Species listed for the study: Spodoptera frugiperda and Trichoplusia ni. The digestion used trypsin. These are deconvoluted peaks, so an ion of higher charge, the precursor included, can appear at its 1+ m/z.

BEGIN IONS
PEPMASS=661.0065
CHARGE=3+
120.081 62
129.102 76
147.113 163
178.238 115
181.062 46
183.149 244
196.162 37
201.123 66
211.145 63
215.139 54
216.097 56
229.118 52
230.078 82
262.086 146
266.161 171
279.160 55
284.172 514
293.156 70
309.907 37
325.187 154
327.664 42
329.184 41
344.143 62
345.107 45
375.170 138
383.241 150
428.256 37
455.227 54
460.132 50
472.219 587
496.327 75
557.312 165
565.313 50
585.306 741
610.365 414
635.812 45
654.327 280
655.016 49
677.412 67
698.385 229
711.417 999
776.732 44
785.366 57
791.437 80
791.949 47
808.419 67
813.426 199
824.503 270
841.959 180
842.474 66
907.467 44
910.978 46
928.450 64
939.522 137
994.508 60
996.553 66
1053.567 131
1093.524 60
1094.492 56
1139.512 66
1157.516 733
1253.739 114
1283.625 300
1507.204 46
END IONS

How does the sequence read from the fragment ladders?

The neutral mass calculated from the precursor m/z 661.0065 and charge 3+ is 1979.998 Da.

y ions: C-terminus first, starting mass water plus a proton (19.018):
y1 147.113: +128.095 = K
y2 284.172: +137.059 = H
y3 383.241: +99.069 = V
y4 496.327: +113.086 = L/I
y5 610.365: +114.038 = N
y6 711.417: +101.052 = T
y7 824.503: +113.086 = L/I
y8 939.522: +115.019 = D
y9 996.553: +57.031 = G
y10 1053.567: +57.014 = G
y12 1283.625: +230.058 = tentatively D + D
MH+ minus the last y ion: 697.38 = an unresolved gap

b series | from N-terminus | start H+ (1.007):
b2 211.145: +210.138 = a gap (could be L/I + P, in either order)
b3 325.187: +114.042 = N
b4 472.219: +147.032 = M(+15.99)
b5 585.306: +113.087 = L/I
b6 698.385: +113.079 = L/I
b7 813.426: +115.041 = D
b8 928.450: +115.024 = D
b? 1157.516: +229.066 = a gap (could be D + N, in either order)

So far the sequence reads {210.138}NM(ox)LLDDGGDLTNLVHK, with masses in place of the unread parts. L stands for leucine or isoleucine, which have the same mass.

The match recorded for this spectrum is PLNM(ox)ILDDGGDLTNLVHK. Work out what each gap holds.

Gap 210.138 -> PL (210.137)
Its calculated mass is 1979.999 Da, and the precursor gives 1979.998.

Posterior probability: 0.99
Peak assignments:
| m/z | ion |
|---|---|
| 147.113 | y1 |
| 284.172 | y2 |
| 383.241 | y3 |
| 496.327 | y4 |
| 610.365 | y5 |
| 711.417 | y6 |
| 824.503 | y7 |
| 939.522 | y8 |
| 996.553 | y9 |
| 1053.567 | y10 |
| 1283.625 | y12 |
| 211.145 | b2 |
| 325.187 | b3 |
| 472.219 | b4 |
| 585.306 | b5 |
| 698.385 | b6 |
| 813.426 | b7 |
| 928.450 | b8 |
| 1157.516 | b11 |
| 129.102 | y1-H2O |
| 266.161 | y2-H2O |
| 1093.524 | b11-CH4SO |
| 1139.512 | b11-H2O |
| 183.149 | a2 |
| 557.312 | a5 |
| 655.016 | precursor-H2O+++ |
| 201.123 | internal LD-CO |
| 215.139 | internal LT |
| 216.097 | internal TN |
| 229.118 | internal LD |
| 230.078 | internal DGG |
| 262.086 | internal NM(ox) |
| 329.184 | internal LTN |
| 344.143 | internal LDD |
| 345.107 | internal DDGG |
| 375.170 | internal LNM(ox) |